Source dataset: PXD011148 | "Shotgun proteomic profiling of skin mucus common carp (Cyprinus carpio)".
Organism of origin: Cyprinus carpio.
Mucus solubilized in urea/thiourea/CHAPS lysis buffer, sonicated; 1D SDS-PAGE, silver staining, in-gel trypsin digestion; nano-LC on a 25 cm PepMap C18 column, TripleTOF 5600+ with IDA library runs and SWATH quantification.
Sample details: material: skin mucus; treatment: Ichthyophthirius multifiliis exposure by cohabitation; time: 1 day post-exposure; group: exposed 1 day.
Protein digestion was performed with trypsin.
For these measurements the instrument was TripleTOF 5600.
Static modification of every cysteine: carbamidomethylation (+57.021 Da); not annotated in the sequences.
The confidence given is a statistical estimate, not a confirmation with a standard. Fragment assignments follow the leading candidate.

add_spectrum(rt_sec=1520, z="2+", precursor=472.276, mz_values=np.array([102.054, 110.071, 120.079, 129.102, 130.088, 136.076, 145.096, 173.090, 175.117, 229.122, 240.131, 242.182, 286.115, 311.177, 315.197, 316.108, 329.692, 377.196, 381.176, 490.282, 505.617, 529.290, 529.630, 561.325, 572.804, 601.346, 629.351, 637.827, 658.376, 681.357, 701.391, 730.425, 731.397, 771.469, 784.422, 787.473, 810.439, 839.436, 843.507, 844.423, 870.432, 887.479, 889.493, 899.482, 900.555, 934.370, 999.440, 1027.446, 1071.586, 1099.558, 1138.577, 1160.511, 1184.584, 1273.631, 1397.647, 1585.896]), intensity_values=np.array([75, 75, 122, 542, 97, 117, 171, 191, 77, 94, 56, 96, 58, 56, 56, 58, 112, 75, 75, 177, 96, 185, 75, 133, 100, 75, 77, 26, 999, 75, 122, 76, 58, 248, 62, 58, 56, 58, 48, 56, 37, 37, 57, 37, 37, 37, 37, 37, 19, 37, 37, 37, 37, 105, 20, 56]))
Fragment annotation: {"immonium E": 102.054, "y1-H2O": 129.102, "y1-NH3": 130.088, "a2": 145.096, "b2": 173.090, "y6++": 329.692, "y3": 377.196, "y4": 490.282, "y5": 561.325, "y6": 658.376, "y7": 771.469}
Best hit: TALPALTEK - confident
Mods: none | Molecular formula: C42H74N10O14 | Theoretical neutral mass: 942.5386 Da | Matched intensity: 49% | Precursor neutral mass: 942.537 Da